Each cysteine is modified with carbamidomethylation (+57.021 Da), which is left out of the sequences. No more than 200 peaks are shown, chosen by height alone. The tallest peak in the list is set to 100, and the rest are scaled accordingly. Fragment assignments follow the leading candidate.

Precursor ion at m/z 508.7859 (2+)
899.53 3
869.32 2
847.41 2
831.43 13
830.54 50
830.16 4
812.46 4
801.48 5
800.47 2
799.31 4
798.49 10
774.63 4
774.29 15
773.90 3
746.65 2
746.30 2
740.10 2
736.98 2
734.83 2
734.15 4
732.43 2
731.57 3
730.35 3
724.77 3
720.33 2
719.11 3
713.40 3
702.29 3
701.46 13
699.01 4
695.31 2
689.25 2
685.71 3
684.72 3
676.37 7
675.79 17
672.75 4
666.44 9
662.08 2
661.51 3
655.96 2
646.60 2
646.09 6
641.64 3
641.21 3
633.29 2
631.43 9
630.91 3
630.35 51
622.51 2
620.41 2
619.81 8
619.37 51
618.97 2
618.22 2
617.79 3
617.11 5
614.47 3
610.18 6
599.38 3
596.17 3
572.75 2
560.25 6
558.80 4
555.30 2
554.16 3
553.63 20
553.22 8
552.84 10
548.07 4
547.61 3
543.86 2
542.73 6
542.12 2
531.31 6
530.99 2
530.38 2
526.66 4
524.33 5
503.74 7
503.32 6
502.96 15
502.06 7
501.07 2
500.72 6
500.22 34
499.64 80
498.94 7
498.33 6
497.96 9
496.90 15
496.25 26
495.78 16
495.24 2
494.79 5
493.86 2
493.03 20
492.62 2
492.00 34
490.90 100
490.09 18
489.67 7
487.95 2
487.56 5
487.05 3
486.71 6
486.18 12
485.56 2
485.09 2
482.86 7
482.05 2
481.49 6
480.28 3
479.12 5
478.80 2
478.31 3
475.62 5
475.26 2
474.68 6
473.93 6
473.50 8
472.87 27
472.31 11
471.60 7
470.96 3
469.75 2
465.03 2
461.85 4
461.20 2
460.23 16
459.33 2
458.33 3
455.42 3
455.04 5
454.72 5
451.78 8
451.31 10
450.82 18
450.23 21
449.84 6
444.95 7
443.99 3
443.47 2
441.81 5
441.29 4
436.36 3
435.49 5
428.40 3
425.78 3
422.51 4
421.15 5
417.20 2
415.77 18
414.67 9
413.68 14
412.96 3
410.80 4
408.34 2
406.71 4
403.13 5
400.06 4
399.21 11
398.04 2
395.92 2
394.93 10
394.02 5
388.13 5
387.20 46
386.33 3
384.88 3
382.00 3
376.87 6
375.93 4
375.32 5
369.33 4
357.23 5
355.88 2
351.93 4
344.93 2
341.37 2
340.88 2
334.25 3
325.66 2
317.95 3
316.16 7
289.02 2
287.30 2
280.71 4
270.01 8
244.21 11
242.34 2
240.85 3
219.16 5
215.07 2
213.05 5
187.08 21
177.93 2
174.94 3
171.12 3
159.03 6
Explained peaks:
| m/z | ion |
|---|---|
| 219.16 | y(2) +TV |
| 387.20 | y(4) +PA |
| 486.18 | y(5) +V |
| 701.46 | y(7) +SK |
| 830.54 | y(8) +E |
| 415.77 | y(8)²⁺ |
| 187.08 | b(2) +SV |
| 316.16 | b(3) +E |
| 403.13 | b(4) +S |
| 531.31 | b(5) +K |
| 630.35 | b(6) +V |
| 798.49 | b(8) +PA |
| 899.53 | b(9) +T |
| 499.64 | parent-H2O²⁺ |
| 388.13 | y(4) M+1 |
| 702.29 | y(7) M+1 |
| 799.31 | b(8) M+1 |
| 831.43 | y(8) M+1 |
Candidates, best first:
1. SVESKVPATV (confident, 99%)
Molecular formula: C44H77N11O16
Calculated monoisotopic mass: 1015.5550 Da
Precursor error: +2.2 ppm
Cleavages seen: 7 of 9
Order not fixed by the main ion series: S1-V2, P7-A8

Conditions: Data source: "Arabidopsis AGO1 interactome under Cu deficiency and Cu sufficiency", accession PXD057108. The sample was sourced from Arabidopsis thaliana. The study searches for proteins interacting with ARGONAUTE 1 (AGO1) in Arabidopsis seedlings grown under copper deficiency or copper sufficiency. Twin-Strep-tagged AGO1 complexes from independent transgenic lines were affinity purified and identified by tandem MS, with a TST-GFP line as a control for nonspecific binding. Seedlings grown 12 days on Cu-sufficient or Cu-deficient plates; TST-AGO1 complexes purified on Strep-Tactin XT; short SDS-PAGE, in-gel trypsin digestion, C18 desalting; nanoLC C18 60 min gradient, Orbitrap Fusion positive DDA Top50 with CID ion-trap MS/MS. Sample conditions: strain: Col-0; material: seedlings; time: 12 days growth; extract: Strep-Tactin affinity purification of TST-AGO1 complexes. Enzyme: trypsin. Fragmentation: CID; instrument: Orbitrap Fusion. MS2 resolution: low (0.5 m/z tolerance).